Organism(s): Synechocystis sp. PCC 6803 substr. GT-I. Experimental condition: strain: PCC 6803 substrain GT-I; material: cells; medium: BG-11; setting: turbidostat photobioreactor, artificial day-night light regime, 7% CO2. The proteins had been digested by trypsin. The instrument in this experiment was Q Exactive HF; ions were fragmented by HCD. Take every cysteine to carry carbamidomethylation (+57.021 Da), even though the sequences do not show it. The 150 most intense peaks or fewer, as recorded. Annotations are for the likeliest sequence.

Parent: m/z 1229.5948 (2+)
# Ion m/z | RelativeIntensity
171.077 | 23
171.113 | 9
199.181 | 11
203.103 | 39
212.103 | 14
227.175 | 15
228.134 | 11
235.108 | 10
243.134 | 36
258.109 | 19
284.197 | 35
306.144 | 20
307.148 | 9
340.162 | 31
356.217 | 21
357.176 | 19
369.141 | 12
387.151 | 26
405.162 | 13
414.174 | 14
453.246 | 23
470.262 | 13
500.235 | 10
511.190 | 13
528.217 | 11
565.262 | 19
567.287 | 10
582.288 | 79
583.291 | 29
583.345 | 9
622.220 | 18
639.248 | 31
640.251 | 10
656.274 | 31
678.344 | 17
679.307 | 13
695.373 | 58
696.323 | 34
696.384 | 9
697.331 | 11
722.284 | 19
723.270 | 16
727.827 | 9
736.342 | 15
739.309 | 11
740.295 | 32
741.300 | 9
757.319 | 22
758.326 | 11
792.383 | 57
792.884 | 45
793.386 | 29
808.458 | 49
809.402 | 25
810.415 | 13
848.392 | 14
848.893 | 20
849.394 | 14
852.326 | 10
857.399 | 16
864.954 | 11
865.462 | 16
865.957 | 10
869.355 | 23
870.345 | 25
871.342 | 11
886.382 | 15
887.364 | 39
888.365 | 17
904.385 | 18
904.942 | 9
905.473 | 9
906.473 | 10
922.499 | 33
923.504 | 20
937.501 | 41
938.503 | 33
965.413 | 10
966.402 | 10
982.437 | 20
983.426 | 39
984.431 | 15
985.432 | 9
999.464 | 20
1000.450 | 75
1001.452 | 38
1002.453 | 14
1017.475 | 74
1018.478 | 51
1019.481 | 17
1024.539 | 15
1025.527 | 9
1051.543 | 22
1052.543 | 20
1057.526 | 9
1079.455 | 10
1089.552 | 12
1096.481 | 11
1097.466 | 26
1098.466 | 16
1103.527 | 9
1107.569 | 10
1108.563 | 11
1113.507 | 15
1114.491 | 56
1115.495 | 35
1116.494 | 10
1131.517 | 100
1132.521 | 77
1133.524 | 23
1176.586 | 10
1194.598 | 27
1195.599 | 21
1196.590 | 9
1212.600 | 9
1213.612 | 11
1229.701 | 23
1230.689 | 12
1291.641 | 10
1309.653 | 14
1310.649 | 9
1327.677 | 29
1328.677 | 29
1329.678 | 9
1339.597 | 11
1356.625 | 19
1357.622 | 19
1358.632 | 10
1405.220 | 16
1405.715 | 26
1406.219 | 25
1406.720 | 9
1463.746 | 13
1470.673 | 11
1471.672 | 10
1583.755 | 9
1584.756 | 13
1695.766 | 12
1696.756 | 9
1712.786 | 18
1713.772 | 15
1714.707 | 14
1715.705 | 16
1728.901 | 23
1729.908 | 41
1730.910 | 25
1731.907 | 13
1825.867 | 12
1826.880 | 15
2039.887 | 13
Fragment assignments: 203.103: y(2); 340.162: internal NPGA; 356.217: internal LEL; 357.176: internal NLE; 405.162: internal ESTS; 414.174: b(5); 453.246: internal PGANL; 470.262: internal NLEL; 511.190: b(6)-NH3; 528.217: b(6); 582.288: internal PGANLE; 583.291: internal PGANLE M+1; 639.248: b(7)-NH3; 640.251: b(7)-NH3 M+1; 656.274: b(7); 739.309: b(8)-H2O; 740.295: b(8)-NH3; 741.300: b(8)-NH3 M+1; 757.319: b(8); 758.326: b(8) M+1; 886.382: b(9)-H2O; 887.364: b(9)-NH3; 888.365: b(9)-NH3 M+1; 904.385: b(9); 999.464: b(10)-H2O; 1000.450: b(10)-NH3; 1001.452: b(10)-NH3 M+1; 1002.453: b(10)-NH3 M+2; 1017.475: b(10); 1018.478: b(10) M+1; 1019.481: b(10) M+2; 1103.527: a(11); 1113.507: b(11)-H2O; 1114.491: b(11)-NH3; 1115.495: b(11)-NH3 M+1; 1116.494: b(11)-NH3 M+2; 1131.517: b(11); 1132.521: b(11) M+1; 1133.524: b(11) M+2; 1212.600: y(12)-H2O; 1213.612: y(12)-H2O M+1; 1309.653: y(13)-H2O; 1310.649: y(13)-H2O M+1; 1327.677: y(13); 1328.677: y(13) M+1; 1329.678: y(13) M+2; 1339.597: b(14)-NH3; 1356.625: b(14); 1357.622: b(14) M+1; 1358.632: b(14) M+2; 1470.673: b(15); 1471.672: b(15) M+1; 1583.755: b(16); 1584.756: b(16) M+1; 1695.766: b(17)-NH3; 1696.756: b(17)-NH3 M+1; 1712.786: b(17); 1825.867: b(18); 1826.880: b(18) M+1
Call: NAGGNNQTFINPGANLELIESTSP
Assignment confidence: very high
Calculated mass: 2457.1772 Da | Explained intensity: 46% | From protein: Sll1837 protein (sll1837, P73107) | Location: 122-145 | Taxon: Synechocystis sp.